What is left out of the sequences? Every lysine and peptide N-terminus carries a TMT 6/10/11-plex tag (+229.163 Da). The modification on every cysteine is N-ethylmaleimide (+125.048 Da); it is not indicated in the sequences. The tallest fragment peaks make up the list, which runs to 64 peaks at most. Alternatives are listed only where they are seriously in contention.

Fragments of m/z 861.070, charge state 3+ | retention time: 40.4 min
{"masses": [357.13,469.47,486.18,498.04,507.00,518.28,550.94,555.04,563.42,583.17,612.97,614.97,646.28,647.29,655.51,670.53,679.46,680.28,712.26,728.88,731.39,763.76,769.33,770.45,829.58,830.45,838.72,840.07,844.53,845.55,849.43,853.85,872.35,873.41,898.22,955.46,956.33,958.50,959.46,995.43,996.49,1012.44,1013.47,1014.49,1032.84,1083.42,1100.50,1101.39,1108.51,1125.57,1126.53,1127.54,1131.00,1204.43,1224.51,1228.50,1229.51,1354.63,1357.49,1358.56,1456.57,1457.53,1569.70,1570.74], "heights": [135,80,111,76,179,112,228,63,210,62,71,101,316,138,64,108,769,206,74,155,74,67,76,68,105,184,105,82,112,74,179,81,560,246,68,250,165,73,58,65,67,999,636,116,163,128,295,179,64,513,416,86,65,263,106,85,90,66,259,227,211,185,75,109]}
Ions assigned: 518.28 = y4 | 655.51 = y5 | 769.33 = y6 | 955.46 = y8 | 1012.44 = y9 | 507.00 = y9++ | 1125.57 = y10 | 563.42 = y10++ | 1224.51 = y11 | 612.97 = y11++ | 646.28 = b3 | 872.35 = b5 | 1100.50 = b6 | 550.94 = b6++ | 1228.50 = b7 | 614.97 = b7++ | 1357.49 = b8 | 679.46 = b8++ | 1456.57 = b9 | 728.88 = b9++ | 1569.70 = b10 | 1032.84 = b15++ | 1204.43 = b18++ | 995.43 = y9-NH3 | 1108.51 = y10-NH3 | 1083.42 = b16++ or b6-NH3 | 647.29 = b3 isotope | 873.41 = b5 isotope | 956.33 = y8 isotope | 1013.47 = y9 isotope | 1101.39 = b6 isotope | 1126.53 = y10 isotope | 1358.56 = b8 isotope | 1457.53 = b9 isotope
Best candidate: STCPECQEVIGGENHTLER
Reliability: almost certain, 99%
Formula: C104[13C]4H170N29[15N]O39S2; Calculated monoisotopic mass: 2580.1787 Da; Share of listed intensity explained: 75%; Cleavages seen: 12 of 18; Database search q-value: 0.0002; From protein: NFX1-type zinc finger-containing protein 1 (Znfx1, Q8R151); Protein's organism: Mus musculus; Neutral mass: 2580.188 Da

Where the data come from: Organism: Mus musculus. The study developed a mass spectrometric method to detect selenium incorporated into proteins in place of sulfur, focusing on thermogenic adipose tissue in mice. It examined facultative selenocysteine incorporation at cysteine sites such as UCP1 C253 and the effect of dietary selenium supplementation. The digest was prepared with trypsin. Spectra were acquired by CID fragmentation; the instrument was LTQ Orbitrap Velos. Fragments were measured at unit resolution, so match them within 0.5 m/z.